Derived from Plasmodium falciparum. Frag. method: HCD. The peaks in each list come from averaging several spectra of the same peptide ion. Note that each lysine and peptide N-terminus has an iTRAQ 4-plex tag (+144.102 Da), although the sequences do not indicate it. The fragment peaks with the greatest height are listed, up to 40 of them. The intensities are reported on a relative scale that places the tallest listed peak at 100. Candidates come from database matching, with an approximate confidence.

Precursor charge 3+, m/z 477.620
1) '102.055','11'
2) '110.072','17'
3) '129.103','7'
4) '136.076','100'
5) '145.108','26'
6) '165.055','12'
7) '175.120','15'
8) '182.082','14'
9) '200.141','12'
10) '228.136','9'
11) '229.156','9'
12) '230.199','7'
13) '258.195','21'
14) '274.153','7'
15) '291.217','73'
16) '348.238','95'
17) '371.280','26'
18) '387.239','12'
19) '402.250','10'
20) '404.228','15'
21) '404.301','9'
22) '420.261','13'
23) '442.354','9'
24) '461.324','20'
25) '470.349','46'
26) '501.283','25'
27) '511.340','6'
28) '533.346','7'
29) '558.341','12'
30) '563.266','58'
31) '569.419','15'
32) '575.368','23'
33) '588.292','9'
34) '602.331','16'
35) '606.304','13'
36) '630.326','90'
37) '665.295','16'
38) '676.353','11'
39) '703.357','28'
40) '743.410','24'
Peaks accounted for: {"102.055": "Imm-E", "145.108": "cleaved tag", "200.141": "internal-IN-28", "228.136": "internal-IN", "230.199": "a1", "258.195": "b1", "291.217": "y1", "348.238": "y2", "387.239": "b2", "461.324": "y3", "501.283": "b3", "558.341": "y4-17", "575.368": "y4", "602.331": "a4", "630.326": "b4", "743.410": "b5"}
Rank 1: LENEIINIGK (0.99)
Modified residues: only the fixed ones
Backbone bonds with an ion: 9 of 9